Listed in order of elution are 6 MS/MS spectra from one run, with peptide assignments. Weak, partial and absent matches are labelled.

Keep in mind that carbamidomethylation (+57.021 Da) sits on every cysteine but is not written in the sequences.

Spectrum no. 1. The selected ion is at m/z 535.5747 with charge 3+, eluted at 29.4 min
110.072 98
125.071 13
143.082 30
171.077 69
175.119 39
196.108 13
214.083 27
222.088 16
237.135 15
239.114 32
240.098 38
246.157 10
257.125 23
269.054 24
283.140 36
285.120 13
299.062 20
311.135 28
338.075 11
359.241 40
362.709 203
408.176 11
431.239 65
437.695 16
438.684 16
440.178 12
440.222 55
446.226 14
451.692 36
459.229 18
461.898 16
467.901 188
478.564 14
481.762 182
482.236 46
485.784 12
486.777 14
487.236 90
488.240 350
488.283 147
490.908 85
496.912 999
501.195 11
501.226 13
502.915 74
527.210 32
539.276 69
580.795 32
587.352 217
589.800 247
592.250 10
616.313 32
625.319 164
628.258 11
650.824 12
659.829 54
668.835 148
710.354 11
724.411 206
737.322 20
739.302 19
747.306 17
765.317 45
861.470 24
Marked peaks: 175.119 [y1 +R] | 246.157 [y2 +A] | 359.241 [y3 +L] | 488.283 [y4 +E] | 587.352 [y5 +V] | 724.411 [y6 +H] | 362.709 [y6++] | 861.470 [y7 +H] | 431.239 [y7++] | 481.762 [y8++ +T] | 539.276 [y9++ +D] | 589.800 [y10++ +T] | 625.319 [y11++ +A] | 668.835 [y12++ +S] | 446.226 [y12+++] | 269.054 [b2 +ST[Phospho]] | 580.795 [y10-H2O++] | 616.313 [y11-H2O++] | 659.829 [y12-H2O++] | 710.354 [y13-H3PO4++] | 171.077 [b2-H3PO4] | 338.075 [b3-H2O] | 502.915 [p-H3PO4+++] | 237.135 [HV internal] | 239.114 [TH internal] | 110.072 [Imm-H]
Candidate sequences:
1) ST[Phospho]SATDTHHVELAR, 0.65
2) S[Phospho]TSATDTHHVELAR, 0.30

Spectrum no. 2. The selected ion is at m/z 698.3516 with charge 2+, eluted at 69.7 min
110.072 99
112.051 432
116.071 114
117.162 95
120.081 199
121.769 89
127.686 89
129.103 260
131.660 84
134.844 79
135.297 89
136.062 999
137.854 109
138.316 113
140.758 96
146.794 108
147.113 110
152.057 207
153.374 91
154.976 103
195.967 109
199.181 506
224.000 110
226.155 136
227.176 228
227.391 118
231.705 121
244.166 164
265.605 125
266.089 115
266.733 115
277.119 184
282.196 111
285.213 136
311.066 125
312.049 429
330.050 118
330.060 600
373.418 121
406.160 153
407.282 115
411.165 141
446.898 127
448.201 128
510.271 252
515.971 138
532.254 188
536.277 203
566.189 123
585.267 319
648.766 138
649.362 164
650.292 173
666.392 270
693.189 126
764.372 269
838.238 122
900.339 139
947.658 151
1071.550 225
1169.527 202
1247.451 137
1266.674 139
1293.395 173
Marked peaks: 147.113 [y1 +K] | 244.166 [y2 +P] | 411.165 [y3 +S[Phospho]] | 764.372 [y6 +PKQ] | 1169.527 [y9 +FEE] | 585.267 [y9++] | 227.176 [b2 +LI] | 129.103 [y1-H2O] | 226.155 [y2-H2O] | 650.292 [y5-NH3] | 666.392 [y6-H3PO4] | 1071.550 [y9-H3PO4] | 536.277 [y9-H3PO4++] | 199.181 [a2] | 649.362 [p-H3PO4++] | 406.160 [FEE internal] | 120.081 [Imm-F]
Candidate sequences:
1) LIFEEPKQS[Phospho]PK, 0.99

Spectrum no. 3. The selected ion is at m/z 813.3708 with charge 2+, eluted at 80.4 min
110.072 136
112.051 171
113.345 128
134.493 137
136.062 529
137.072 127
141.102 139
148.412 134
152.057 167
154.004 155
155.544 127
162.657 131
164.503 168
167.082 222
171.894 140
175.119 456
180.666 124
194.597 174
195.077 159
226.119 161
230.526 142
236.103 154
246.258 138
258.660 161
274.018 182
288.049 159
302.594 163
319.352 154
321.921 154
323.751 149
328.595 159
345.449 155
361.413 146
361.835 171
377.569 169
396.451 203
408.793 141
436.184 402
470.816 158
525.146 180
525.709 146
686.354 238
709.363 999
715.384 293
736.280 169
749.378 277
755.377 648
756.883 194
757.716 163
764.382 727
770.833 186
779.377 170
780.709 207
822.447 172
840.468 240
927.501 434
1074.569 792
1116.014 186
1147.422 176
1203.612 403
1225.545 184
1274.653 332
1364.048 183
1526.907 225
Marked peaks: 175.119 [y1 +R] | 840.468 [y7] | 927.501 [y8 +S] | 1074.569 [y9 +F] | 1203.612 [y10 +E] | 1274.653 [y11 +A] | 686.354 [y12++ +P] | 764.382 [p-H3PO4++] | 110.072 [Imm-H]
Candidate sequences:
1) S[Phospho]SPAEFSSSQHLLR, 0.55
2) SS[Phospho]PAEFSSSQHLLR, 0.40

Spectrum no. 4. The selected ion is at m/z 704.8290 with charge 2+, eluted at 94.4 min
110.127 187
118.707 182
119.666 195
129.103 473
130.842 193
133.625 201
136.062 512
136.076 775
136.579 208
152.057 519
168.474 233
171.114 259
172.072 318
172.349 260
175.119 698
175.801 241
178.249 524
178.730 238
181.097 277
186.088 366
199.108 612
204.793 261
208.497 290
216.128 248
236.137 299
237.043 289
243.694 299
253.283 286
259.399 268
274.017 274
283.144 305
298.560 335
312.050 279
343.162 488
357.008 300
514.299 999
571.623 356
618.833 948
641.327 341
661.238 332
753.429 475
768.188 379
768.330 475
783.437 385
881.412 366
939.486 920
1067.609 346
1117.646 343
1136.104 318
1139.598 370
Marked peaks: 175.119 [y1 +R] | 514.299 [y4 +PLE] | 768.330 [y6 +SS[Phospho]] | 881.412 [y7 +L] | 186.088 [b2 +GQ] | 641.327 [b6] | 783.437 [y7-H3PO4]
Candidate sequences:
1) GQQDVLSS[Phospho]PLER, 0.80
2) GQQDVLS[Phospho]SPLER, 0.10

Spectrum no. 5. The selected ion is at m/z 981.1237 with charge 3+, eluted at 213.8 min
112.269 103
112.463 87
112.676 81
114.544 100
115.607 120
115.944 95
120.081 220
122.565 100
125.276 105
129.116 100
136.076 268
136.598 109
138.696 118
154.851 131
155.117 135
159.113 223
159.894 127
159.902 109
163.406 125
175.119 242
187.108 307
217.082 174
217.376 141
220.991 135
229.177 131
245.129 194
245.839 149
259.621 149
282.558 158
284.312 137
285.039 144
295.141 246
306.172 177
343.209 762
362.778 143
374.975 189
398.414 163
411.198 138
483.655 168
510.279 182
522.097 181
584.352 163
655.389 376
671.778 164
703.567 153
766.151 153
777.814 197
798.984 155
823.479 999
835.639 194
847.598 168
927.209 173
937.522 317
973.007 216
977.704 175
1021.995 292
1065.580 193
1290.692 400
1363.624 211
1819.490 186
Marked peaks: 175.119 [y1 +R] | 343.209 [y3 +PA] | 584.352 [y5 +QL] | 655.389 [y6 +A] | 823.479 [y8 +PA] | 937.522 [y9 +N] | 1065.580 [y10 +Q] | 1290.692 [y12 +PQ] | 1021.995 [y18++] | 187.108 [b2 +SV] | 973.007 [y18-H3PO4++] | 159.113 [a2] | 217.082 [TD internal] | 245.129 [PF internal] | 411.198 [QNPA internal] | 120.081 [Imm-F] | 136.076 [Imm-Y]
Candidate sequences:
1) SVTDYDFAPFLNNS[Phospho]PQQNPAAQLPAR, 0.90

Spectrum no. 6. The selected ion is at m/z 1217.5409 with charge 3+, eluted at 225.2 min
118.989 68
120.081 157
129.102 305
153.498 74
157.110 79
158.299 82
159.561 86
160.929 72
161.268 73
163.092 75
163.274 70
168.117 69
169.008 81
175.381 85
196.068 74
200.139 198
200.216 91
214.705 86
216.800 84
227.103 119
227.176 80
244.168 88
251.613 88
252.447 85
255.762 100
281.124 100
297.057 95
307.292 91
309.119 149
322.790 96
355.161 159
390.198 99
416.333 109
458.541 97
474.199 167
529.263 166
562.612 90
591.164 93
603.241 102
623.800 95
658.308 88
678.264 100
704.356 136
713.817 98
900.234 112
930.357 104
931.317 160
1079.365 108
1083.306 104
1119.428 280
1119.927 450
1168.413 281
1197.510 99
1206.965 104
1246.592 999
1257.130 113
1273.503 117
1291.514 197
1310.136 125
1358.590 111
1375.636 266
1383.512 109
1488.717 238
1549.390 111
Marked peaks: 390.198 [y3 +NEK] | 704.356 [y6 +SNL] | 1246.592 [y11] | 623.800 [y11++] | 1375.636 [y12 +E] | 1488.717 [y13 +L] | 129.102 [y1-H2O] | 474.199 [b5-H3PO4] | 603.241 [b6-H3PO4] | 1079.365 [b10-H3PO4] | 1291.514 [b12-H3PO4] | 355.161 [PEQ internal] | 120.081 [Imm-F]
Candidate sequences:
1) EGS[Phospho]AFEDDDMLVSTSASNLLLEPEQSTSNLNEK, 0.45
2) EGSAFEDDDMLVSTS[Phospho]ASNLLLEPEQSTSNLNEK, 0.15
3) EGSAFEDDDMLVSTSAS[Phospho]NLLLEPEQSTSNLNEK, 0.15
4) EGSAFEDDDMLVS[Phospho]TSASNLLLEPEQSTSNLNEK, 0.10

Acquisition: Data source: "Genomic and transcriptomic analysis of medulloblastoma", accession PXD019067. Sample origin: Mus musculus. The study asks how loss of the nuclear-envelope phosphatase CTDNEP1 drives MYC-amplified medulloblastoma. Label-free phosphoproteomics compared primary cerebellar neural progenitor cells from Ctdnep1 conditional knockout mice with control mice to find candidate CTDNEP1 substrates. Sample conditions: material: cerebellar neural progenitor cells (primary culture); extract: phosphopeptides. Protease used: trypsin. Instrument of acquisition: LTQ Orbitrap Elite.